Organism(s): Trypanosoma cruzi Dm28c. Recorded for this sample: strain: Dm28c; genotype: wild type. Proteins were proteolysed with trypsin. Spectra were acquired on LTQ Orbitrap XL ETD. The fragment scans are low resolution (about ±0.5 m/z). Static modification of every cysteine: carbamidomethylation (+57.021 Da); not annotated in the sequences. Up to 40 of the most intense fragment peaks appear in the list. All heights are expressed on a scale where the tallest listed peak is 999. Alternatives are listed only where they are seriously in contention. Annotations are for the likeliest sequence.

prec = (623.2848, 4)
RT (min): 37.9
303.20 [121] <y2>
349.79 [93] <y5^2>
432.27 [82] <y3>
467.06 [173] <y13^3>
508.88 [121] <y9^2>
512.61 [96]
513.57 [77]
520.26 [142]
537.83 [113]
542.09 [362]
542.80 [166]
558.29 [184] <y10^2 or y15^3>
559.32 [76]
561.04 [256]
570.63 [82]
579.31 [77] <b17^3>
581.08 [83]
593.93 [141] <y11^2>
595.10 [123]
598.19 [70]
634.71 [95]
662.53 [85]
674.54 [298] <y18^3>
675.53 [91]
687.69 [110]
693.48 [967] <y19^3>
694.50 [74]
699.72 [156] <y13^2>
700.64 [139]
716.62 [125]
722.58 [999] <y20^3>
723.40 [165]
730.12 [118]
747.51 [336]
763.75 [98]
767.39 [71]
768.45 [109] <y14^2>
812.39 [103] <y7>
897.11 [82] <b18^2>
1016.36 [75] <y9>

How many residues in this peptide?
23 residues long.

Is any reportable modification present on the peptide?
Yes; cyclisation to pyroglutamate on the N-terminus.

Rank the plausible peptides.
[-17.0265]-QTLSGGQYHHPDAVGFGGHEEQR
P(correct): 99%